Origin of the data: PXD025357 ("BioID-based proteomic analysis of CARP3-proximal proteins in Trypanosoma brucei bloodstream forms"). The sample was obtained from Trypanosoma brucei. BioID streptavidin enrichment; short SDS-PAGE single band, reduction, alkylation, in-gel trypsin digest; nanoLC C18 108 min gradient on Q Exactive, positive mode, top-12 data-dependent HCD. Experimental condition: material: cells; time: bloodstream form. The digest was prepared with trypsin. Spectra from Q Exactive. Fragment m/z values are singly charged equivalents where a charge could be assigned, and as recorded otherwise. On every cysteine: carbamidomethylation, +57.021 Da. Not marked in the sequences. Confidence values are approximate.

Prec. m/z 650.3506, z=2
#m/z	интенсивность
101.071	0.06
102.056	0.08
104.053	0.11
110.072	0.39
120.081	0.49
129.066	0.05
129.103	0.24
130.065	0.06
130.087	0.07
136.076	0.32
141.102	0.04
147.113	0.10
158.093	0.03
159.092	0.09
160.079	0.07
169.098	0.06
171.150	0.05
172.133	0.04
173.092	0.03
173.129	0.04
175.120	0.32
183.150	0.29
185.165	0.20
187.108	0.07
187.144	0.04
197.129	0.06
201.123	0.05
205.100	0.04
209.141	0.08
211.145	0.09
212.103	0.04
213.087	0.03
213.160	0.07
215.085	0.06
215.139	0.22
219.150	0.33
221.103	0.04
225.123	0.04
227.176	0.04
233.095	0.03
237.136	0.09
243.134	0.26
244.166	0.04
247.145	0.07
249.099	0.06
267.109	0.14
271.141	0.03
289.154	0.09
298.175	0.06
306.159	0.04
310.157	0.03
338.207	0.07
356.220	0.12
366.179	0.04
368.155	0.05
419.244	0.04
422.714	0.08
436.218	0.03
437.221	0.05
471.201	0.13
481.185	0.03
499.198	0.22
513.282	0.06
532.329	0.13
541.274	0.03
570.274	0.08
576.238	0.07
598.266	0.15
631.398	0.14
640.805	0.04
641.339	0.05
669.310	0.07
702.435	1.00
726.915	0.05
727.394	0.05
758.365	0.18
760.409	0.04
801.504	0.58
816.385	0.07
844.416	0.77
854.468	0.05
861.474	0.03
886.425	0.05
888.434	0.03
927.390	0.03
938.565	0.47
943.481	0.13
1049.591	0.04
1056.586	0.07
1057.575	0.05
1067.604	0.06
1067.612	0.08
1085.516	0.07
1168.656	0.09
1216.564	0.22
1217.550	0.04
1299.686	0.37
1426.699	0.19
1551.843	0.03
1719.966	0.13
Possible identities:
1) MTEHVAVLLMR: 99%
Mods: none | Elemental formula: C56H98N16O15S2 | Calculated monoisotopic mass: 1298.6839 Da | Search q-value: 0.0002 | Protein: U-box domain-containing protein (Tb03.25B21.20, Q57XK6) | Organism: Trypanosoma brucei | Neutral mass: 1298.687 Da
Assigned peaks:
102.056	imm. E
104.053	imm. M
110.072	imm. H
158.093	y1-17
175.120	y1
205.100	a2
215.085	b2-18
233.095	b2
306.159	y2
366.179	internal EHV
368.155	internal TEH
419.244	y3
471.201	a4
481.185	b4-18
499.198	b4
532.329	y4
570.274	a5
598.266	b5
631.398	y5
641.339	precursor-18(2+)
669.310	b6
702.435	y6
801.504	y7
938.565	y8
1049.591	y9-18
1067.604	y9
1168.656	y10
1299.686	precursor